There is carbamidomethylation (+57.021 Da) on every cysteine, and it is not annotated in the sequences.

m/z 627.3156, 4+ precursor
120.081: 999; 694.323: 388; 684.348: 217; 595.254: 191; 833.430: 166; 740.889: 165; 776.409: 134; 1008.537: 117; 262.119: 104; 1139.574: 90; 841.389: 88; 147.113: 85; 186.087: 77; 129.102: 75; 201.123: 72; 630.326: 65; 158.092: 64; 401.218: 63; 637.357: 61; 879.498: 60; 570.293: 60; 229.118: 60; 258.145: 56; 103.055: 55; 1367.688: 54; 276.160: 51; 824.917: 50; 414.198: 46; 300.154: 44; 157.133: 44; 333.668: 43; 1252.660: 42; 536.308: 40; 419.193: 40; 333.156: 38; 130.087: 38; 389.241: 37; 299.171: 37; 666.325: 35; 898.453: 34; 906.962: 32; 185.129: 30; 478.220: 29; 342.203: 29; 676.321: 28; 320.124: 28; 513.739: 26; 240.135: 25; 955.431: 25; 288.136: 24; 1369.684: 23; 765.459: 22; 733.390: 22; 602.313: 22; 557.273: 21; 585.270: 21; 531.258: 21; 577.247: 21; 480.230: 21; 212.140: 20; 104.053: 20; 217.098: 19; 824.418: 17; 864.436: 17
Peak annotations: 104.053 [M immonium] | 120.081 [F immonium] | 129.102 [y1-H2O] | 130.087 [y1-NH3] | 147.113 [y1] | 157.133 [internal AL-CO] | 158.092 [internal NA-CO] | 185.129 [internal AL] | 186.087 [internal NA] | 201.123 [internal LD-CO] | 212.140 [b2-CH4SO] | 229.118 [internal LD] | 258.145 [y2-H2O] | 262.119 [internal FN] | 276.160 [y2] | 299.171 [internal NAL] | 300.154 [internal ALD] | 320.124 [internal GFD] | 333.156 [b3] | 342.203 [internal LDL] | 389.241 [y3] | 414.198 [internal NALD] | 419.193 [internal GFDV] | 478.220 [b8++] | 480.230 [b4] | 513.739 [b9++] | 531.258 [b5-CH4SO] | 536.308 [y4] | 570.293 [y9++] | 577.247 [b5-H2O] | 595.254 [b5] | 630.326 [b6-CH4SO] | 637.357 [y5] | 666.325 [a6] | 676.321 [b6-H2O] | 684.348 [b12++] | 694.323 [b6] | 740.889 [y12++] | 765.459 [y6] | 776.409 [y13++] | 824.418 [y14-H2O++] | 824.917 [y14-NH3++] | 833.430 [y14++] | 841.389 [b7] | 879.498 [y7] | 898.453 [y15-NH3++] | 906.962 [y15++] | 955.431 [b8] | 1008.537 [y8] | 1139.574 [b10] | 1252.660 [y10] | 1367.688 [b12]
Possible sequences:
1. M[Oxidation]KGFDVFNALDLMENKTFLEK, 99%
Chemical formula: C113H176N26O34S2
Calculated monoisotopic mass: 2505.2284 Da
Intensity explained: 93%
Protein's organism: Homo sapiens
Order not fixed by the main ion series: M1-G3

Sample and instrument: Origin (species): Homo sapiens. Sample conditions: extract: whole proteome; method: triplex SILAC (light/medium/heavy), basic reversed-phase fractionation, Q Exactive; silac mix: light DMSO, medium lenalidomide 1 uM, heavy lenalidomide 10 uM; fraction: 05. Enzymatic digestion was performed using trypsin. MS2 fragmentation method: HCD.